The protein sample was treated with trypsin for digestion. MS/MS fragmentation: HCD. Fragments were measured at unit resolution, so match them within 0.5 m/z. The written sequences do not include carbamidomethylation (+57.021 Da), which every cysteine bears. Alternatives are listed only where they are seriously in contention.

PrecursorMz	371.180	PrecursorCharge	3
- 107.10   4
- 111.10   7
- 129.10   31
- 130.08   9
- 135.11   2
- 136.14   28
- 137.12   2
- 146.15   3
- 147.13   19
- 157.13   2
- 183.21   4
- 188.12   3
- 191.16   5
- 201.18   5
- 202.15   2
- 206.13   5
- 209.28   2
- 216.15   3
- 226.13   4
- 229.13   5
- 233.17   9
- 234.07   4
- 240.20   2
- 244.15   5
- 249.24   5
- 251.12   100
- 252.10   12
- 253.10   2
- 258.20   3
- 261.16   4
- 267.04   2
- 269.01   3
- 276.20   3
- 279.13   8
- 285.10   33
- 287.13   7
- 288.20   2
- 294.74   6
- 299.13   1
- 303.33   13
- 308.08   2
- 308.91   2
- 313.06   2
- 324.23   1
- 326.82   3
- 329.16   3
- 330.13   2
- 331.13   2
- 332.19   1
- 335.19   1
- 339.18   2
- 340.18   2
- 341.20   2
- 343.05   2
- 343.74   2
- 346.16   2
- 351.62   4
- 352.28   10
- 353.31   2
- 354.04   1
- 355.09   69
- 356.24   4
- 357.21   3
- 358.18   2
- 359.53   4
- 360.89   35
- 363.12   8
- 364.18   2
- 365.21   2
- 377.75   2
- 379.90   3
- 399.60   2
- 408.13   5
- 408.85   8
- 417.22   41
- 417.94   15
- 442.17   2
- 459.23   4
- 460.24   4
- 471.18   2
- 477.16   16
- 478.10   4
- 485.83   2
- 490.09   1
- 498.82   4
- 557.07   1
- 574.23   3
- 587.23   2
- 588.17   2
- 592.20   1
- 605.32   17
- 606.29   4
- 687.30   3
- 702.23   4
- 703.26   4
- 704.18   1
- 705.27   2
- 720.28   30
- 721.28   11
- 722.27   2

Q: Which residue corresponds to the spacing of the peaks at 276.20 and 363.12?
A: With a residue mass of 87.03, serine (S) matches the gap of 86.92.

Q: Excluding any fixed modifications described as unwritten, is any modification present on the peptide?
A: No.

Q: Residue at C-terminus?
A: Lysine, i.e. K.

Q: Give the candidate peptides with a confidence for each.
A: DYLDKNSEK (near certain, 99%)

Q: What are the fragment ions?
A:
129.10 → y1-H2O
136.14 → immonium Y
147.13 → y1
251.12 → a2
276.20 → y2
279.13 → b2
303.33 → y5^2
360.89 → y6^2
363.12 → y3
417.22 → y7^2
477.16 → y4
478.10 → y4 M+1
498.82 → y8^2
605.32 → y5
606.29 → y5 M+1
720.28 → y6
721.28 → y6 M+1